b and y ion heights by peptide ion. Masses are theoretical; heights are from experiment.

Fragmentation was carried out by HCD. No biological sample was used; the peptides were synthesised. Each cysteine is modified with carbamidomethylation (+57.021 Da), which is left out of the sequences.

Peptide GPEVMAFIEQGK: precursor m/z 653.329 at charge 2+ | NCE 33
147.11;0.12 [y1]
155.08;0.48 [b2]
204.13;0.14 [y2]
284.12;1.00 [b3]
332.19;0.30 [y3]
383.19;0.24 [b4]
461.24;0.36 [y4]
462.24;0.04 [y8++]
514.23;0.04 [b5]
574.32;0.24 [y5]
585.27;0.04 [b6]
624.82;0.04 [y11++]
721.39;0.37 [y6]
732.34;0.03 [b7]
792.43;0.63 [y7]
923.47;0.76 [y8]
1022.53;0.25 [y9]
1151.58;0.11 [y10]

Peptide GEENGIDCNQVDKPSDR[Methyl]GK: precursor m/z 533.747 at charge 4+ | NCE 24
187.07;0.54 [b2]
187.63;0.01 [y3++]
267.82;0.01 [y7+++]
316.11;0.09 [b3]
337.19;0.06 [y6++]
339.19;0.02 [y9+++]
401.23;0.08 [y7++]
419.89;0.02 [y11+++]
430.16;0.05 [b4]
458.75;0.18 [y8++]
473.23;0.13 [y12+++]
487.18;0.03 [b5]
508.28;0.33 [y9++]
511.58;0.76 [y13+++]
549.27;0.22 [y14+++]
568.28;0.64 [y15+++]
572.31;0.14 [y10++]
576.31;0.02 [y5]
606.29;0.62 [y16+++]
629.33;0.21 [y11++]
649.31;1.00 [y17+++]
673.36;0.08 [y6]
709.35;0.26 [y12++]
766.86;0.90 [y13++]
823.40;0.09 [y14++]
851.91;0.13 [y15++]

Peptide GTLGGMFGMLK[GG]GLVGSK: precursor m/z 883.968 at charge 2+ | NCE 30
147.11;0.11 [y1]
234.14;0.13 [y2]
291.17;0.66 [y3]
329.18;0.06 [b4]
386.20;0.08 [b5]
390.23;0.28 [y4]
503.32;0.06 [y5]
517.24;0.08 [b6]
552.32;0.08 [y10++]
560.34;0.66 [y6]
625.85;0.16 [y11++]
664.31;0.06 [b7]
691.37;0.18 [y12++]
719.88;0.12 [y13++]
748.39;0.32 [y14++]
802.48;0.38 [y7]
804.93;0.22 [y15++]
855.46;0.11 [y16++]
915.56;0.35 [y8]
1046.60;0.21 [y9]
1103.62;1.00 [y10]
1207.60;0.13 [b11]
1250.69;0.70 [y11]
1438.75;0.10 [y13]
1495.78;0.19 [y14]

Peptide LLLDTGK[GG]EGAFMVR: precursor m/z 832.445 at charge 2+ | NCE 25
175.12;0.20 [y1]
227.18;0.46 [b2]
274.19;0.09 [y2]
340.26;0.10 [b3]
405.23;0.15 [y3]
455.29;0.15 [b4]
552.30;0.21 [y4]
556.33;0.07 [b5]
605.31;0.23 [y10++]
623.33;0.08 [y5]
662.82;0.27 [y11++]
680.35;0.36 [y6]
719.36;1.00 [y12++]
775.90;0.39 [y13++]
809.40;0.42 [y7]
855.49;0.15 [b7]
984.54;0.10 [b8]
1041.56;0.07 [b9]
1051.54;0.17 [y8]
1108.56;0.43 [y9]
1112.59;0.08 [b10]
1209.60;0.42 [y10]
1259.66;0.08 [b11]
1324.63;0.42 [y11]
1390.70;0.05 [b12]
1437.72;0.17 [y12]

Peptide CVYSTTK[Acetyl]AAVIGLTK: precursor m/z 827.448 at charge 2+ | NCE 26
147.11;0.03 [y1]
248.16;0.14 [y2]
260.11;1.00 [b2]
361.24;0.05 [y3]
418.27;0.38 [y4]
423.17;0.42 [b3]
510.20;0.11 [b4]
531.35;0.26 [y5]
572.85;0.03 [y11++]
611.25;0.02 [b5]
616.37;0.02 [y12++]
630.42;0.19 [y6]
697.90;0.17 [y13++]
701.46;0.26 [y7]
772.49;0.47 [y8]
882.40;0.03 [b7]
942.60;0.30 [y9]
1024.48;0.06 [b9]
1043.65;0.45 [y10]
1123.55;0.07 [b10]
1144.69;0.39 [y11]
1231.73;0.68 [y12]
1394.79;0.79 [y13]

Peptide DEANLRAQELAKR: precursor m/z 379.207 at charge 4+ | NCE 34
175.12;1.00 [y1]
187.63;0.04 [y3++]
244.17;0.14 [y4++]
245.08;0.17 [b2]
303.21;0.18 [y2]
308.69;0.02 [y5++]
324.53;0.05 [y8+++]
350.17;0.03 [b6++]
362.22;0.06 [y9+++]
374.25;0.73 [y3]
400.24;0.14 [y10+++]
408.24;0.06 [y7++]
423.92;0.20 [y11+++]
486.29;0.28 [y8++]
487.34;0.34 [y4]
542.83;0.47 [y9++]
599.85;0.66 [y10++]
616.38;0.19 [y5]
635.37;0.10 [y11++]
744.44;0.03 [y6]
815.47;0.05 [y7]